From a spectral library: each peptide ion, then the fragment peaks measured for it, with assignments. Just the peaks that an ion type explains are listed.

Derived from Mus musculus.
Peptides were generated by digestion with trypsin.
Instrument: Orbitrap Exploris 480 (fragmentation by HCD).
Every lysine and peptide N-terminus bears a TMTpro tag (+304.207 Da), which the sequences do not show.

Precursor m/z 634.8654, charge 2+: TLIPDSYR
112.088 4 immonium R-NH3
136.076 12 immonium Y
158.093 11 y1-NH3
175.120 40 y1
213.088 8 int(PD)
223.108 13 int(SY-CO)
251.103 5 int(SY)
282.109 4 int(PDS-H2O)
300.120 11 int(PDS)
305.215 5 whole tag
321.156 8 y2-NH3
338.183 6 y2
378.268 2 a1
406.263 14 b1
407.205 3 y3-H2O
408.189 7 y3-NH3
425.215 100 y3
463.184 5 int(PDSY)
491.353 3 a2
501.338 4 b2-H2O
519.348 29 b2
523.216 5 y4-NH3
540.243 2 y4
604.438 7 a3
620.270 24 y5-NH3
632.433 30 b3
637.296 22 y5
733.354 3 y6-NH3
750.381 6 y6
844.514 8 b5
863.465 6 y7
931.548 2 b6
Estimated probability: 99%

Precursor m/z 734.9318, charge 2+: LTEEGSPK
305.215 29 whole tag
390.304 21 a1
418.299 44 b1
451.321 15 y1
491.354 2 a2
519.348 13 b2
548.375 100 y2
617.396 2 y3-H2O
620.396 6 a3
630.381 2 b3-H2O
635.408 11 y3
648.391 19 b3
674.419 3 y4-H2O
692.429 24 y4
725.926 4 parent-H2O++
749.441 6 a4
759.425 2 b4-H2O
777.435 27 b4
803.463 3 y5-H2O
821.473 14 y5
834.456 20 b5
893.494 17 a6
903.478 11 b6-H2O
921.489 37 b6
950.517 7 y6
1033.554 3 y7-H2O
1051.564 18 y7
Estimated probability: 99%

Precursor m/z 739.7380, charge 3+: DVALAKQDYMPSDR
112.088 7 immonium R-NH3
136.076 13 immonium Y
158.093 12 y1-NH3
175.120 100 y1
305.215 38 whole tag
392.247 14 a1
420.243 50 b1
457.206 25 y4-NH3
474.233 40 y4
519.311 16 b2
590.350 31 b3
603.891 9 b6++
605.275 14 y5
703.433 23 b4
725.435 27 b8++
768.338 93 y6
774.474 18 b5
806.967 10 b9++
883.366 14 y7
899.481 11 y13++
1011.424 12 y8
1514.765 11 y10
Estimated probability: 99%

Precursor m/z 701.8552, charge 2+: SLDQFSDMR
101.072 2 immonium Q
104.054 5 immonium M
112.087 3 immonium R-NH3
120.081 7 immonium F
158.093 9 y1-NH3
175.120 25 y1
244.093 3 int(DQ)
289.134 9 y2-NH3
305.215 10 whole tag
306.160 100 y2
350.136 2 int(FSD)
392.247 6 b1
404.162 2 y3-NH3
421.187 1 y3
505.333 4 b2
620.361 15 b3
720.427 1 a4
748.419 11 b4
765.339 5 y6-H2O
766.321 7 y6-NH3
783.349 31 y6
895.486 1 b5
898.375 3 y7
1011.459 2 y8
1097.546 9 b7
Estimated probability: 99%

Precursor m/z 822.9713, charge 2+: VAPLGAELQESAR
112.088 6 immonium R-NH3
158.093 7 y1-NH3
175.120 41 y1
305.215 51 whole tag
333.189 25 y3
376.289 39 a1
404.284 87 b1
468.247 14 int(PLGAE)
475.322 59 b2
581.331 7 int(PLGAEL)
685.459 6 b4
703.376 33 y6
742.481 8 b5
813.519 6 b6
813.963 4 parent-H2O++
903.456 8 y8
942.562 17 b7
960.476 31 y9
1055.643 5 b8
1073.562 5 y10
1153.596 16 y11-NH3
1170.615 100 y11
1223.638 5 y12-H2O
1241.654 75 y12
Estimated probability: 99%